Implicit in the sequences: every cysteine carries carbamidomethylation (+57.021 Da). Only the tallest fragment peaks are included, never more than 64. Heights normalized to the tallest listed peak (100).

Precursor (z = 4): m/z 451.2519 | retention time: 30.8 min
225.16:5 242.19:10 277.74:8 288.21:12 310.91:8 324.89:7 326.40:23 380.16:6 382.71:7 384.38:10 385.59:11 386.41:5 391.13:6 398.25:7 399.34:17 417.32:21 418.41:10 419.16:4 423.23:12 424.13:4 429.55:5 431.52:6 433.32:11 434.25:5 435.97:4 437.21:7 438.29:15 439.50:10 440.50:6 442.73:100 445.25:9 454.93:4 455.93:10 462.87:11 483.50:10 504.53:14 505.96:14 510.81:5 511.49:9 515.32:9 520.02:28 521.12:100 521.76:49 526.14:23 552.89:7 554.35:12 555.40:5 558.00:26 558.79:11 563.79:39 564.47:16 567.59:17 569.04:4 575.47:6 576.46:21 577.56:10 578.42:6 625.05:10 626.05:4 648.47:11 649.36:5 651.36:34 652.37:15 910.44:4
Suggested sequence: LQLRHFNELPHELR
Posterior probability: 0.99
Molecular formula: C81H128N26O21
Precursor mass error: +2.1 ppm
Bond coverage: 9 of 13
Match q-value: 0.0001
Peak assignments:
  288.21 y2
  417.32 y3
  554.35 y4
  277.74 y4²⁺
  651.36 y5
  326.40 y5²⁺
  382.71 y6²⁺
  504.53 y8²⁺
  521.12 y12³⁺
  563.79 y13³⁺
  242.19 b2
  648.47 b5
  324.89 b5²⁺
  398.25 b6²⁺
  520.02 b8²⁺
  576.46 b9²⁺
  625.05 b10²⁺
  462.87 b11³⁺
  505.96 b12³⁺
  399.34 y3-H2O
  225.16 b2-NH3
  483.50 y11³⁺ or a4
  555.40 y4 M+1
  649.36 b5 M+1
  652.37 y5 M+1

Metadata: Precursors were fragmented using CID; instrument: Orbitrap Fusion ETD. MS2 resolution: low (0.5 m/z tolerance). Source: synthetic peptides.